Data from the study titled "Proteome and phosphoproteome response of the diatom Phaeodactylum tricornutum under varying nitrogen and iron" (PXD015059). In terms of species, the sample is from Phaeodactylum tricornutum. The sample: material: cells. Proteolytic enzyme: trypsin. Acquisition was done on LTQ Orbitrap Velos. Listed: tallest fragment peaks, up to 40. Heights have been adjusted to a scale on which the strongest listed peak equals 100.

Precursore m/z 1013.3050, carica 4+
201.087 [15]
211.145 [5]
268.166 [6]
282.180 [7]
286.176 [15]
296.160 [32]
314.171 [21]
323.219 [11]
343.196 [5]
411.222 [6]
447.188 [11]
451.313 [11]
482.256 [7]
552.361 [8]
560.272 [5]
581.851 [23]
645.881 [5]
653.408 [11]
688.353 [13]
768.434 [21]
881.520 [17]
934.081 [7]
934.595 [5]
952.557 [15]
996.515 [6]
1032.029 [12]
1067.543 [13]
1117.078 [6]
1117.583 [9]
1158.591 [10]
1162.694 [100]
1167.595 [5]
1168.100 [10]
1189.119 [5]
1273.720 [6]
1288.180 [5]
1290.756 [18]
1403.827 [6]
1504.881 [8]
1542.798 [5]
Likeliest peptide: [Acetyl]-ASLPAYDLSVDEIRVALTYANAAVTLQPIAIDTTK[iTRAQ8plex]
Confidence in the match: high, 90%
Not ruled out: none close
Elemental formula: C175[13C]7H297N44[15N]O58
Monoisotopic mass: 4049.1879 Da
Error: +0.7 ppm
Matched intensity: 74%
Bonds covered: 14 of 34
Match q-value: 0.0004
Protein: Translation elongation factor EF1B beta/delta subunit guanine nucleotide exchange domain-containing protein (PTTT1_LOCUS28920, A0A8J9SBF4)
Residues: 2-36
Neutral mass: 4049.191 Da
Order taken from the database: A1-S2, Y6-V24, P28-I29
Assignments:
b2+	201.087
int(LP)	211.145
int(LPA)	282.180
a3+	286.176
b3-H2O+	296.160
b3+	314.171
int(TLQ)	343.196
b4+	411.222
int(PAYD)	447.188
y1+	451.313
b5+	482.256
y2+	552.361
int(PAYDL)	560.272
y8++	581.851
y9++	645.881
y3+	653.408
y4+	768.434
y5+	881.520
y6+	952.557
y8+	1162.694
y9-NH3+	1273.720
y9+	1290.756
y10+	1403.827
y11+	1504.881